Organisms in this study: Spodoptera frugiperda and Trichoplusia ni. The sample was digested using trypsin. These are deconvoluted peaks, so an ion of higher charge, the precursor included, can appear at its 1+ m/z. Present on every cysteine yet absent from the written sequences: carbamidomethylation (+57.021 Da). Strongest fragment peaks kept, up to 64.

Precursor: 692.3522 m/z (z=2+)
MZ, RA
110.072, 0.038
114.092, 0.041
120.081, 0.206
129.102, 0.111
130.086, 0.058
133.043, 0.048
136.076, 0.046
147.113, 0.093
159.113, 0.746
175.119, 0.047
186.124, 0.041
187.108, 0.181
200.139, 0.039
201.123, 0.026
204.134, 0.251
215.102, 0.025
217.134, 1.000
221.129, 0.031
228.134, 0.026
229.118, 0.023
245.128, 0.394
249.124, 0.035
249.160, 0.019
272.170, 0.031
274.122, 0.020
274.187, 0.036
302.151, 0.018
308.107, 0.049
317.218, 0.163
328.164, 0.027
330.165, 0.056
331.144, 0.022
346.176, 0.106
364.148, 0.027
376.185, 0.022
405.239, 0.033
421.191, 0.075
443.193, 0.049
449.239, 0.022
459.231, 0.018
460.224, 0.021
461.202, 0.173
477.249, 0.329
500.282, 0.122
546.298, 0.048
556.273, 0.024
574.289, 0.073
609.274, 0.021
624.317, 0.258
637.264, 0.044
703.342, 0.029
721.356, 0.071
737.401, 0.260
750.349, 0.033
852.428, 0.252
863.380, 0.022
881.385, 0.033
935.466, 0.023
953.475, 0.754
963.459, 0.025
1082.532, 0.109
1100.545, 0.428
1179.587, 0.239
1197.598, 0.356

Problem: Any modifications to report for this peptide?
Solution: The answer is no.

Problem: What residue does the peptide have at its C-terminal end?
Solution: Lysine [K].

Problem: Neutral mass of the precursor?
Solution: 1382.690 Da. Working: subtract the proton mass 1.00728 from the m/z, then multiply by 2.

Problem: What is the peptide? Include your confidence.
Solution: SVPFTDLFCLGK
Confidence: 99%
Lower-ranked matches: none

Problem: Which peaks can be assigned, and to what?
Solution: 147.113 y1, 204.134 y2, 317.218 y3, 477.249 y4, 624.317 y5, 737.401 y6, 852.428 y7, 953.475 y8, 1100.545 y9, 1197.598 y10, 187.108 b2, 129.102 y1-H2O, 130.086 y1-NH3, 186.124 y2-H2O, 460.224 y4-NH3, 935.466 y8-H2O, 1082.532 y9-H2O, 1179.587 y10-H2O, 159.113 a2, 201.123 internal-DL-CO, 217.134 internal-PF-CO, 221.129 internal-FT-CO, 229.118 internal-DL, 245.128 internal-PF, 249.124 internal-FT, 274.122 internal-CL, 308.107 internal-FC, 328.164 internal-PFT-H2O, 330.165 internal-TDL, 331.144 internal-CLG, 346.176 internal-PFT, 364.148 internal-FTD, 376.185 internal-DLF, 421.191 internal-LFC, 461.202 internal-PFTD, 574.289 internal-PFTDL, 721.356 internal-PFTDLF, 120.081 Imm-F, 133.043 Imm-C(cam)